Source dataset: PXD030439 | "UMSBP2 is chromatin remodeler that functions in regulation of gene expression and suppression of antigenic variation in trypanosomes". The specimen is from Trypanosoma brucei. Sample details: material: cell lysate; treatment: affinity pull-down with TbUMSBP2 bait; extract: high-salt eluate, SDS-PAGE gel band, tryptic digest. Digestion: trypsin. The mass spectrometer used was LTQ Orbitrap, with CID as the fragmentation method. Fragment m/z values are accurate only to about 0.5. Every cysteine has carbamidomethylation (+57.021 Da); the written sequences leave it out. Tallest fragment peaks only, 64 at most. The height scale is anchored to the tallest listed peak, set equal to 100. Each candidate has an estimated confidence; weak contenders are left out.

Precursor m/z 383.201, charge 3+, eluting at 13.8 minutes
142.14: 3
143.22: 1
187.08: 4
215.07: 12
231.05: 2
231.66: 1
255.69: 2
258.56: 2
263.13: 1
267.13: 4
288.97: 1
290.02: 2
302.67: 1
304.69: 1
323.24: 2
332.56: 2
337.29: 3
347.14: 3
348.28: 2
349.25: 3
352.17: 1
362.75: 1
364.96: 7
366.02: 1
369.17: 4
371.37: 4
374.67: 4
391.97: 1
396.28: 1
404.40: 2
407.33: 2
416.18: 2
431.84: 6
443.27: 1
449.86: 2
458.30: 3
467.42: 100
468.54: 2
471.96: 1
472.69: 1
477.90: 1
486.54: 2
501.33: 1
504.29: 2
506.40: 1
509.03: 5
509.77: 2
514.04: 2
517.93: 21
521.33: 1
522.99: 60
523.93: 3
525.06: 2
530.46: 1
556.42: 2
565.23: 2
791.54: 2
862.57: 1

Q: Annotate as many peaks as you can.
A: 267.13 = y4(2+), 431.84 = y7(2+) +AEE, 467.42 = y8(2+) +A, 517.93 = y9(2+) +T, 215.07 = b2 +LT, 187.08 = a2

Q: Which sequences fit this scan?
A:
  LTAAEEEKEK: 99%

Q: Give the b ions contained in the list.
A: b2.

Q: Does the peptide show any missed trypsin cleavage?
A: 1 missed: after K8.

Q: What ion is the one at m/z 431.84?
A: The ion y7(2+) accounts for m/z 431.84: the last 7 residues (AEEEKEK), charge 2+.

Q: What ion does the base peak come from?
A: The peak at m/z 467.42 is y8(2+): the last 8 residues (AAEEEKEK), charge 2+.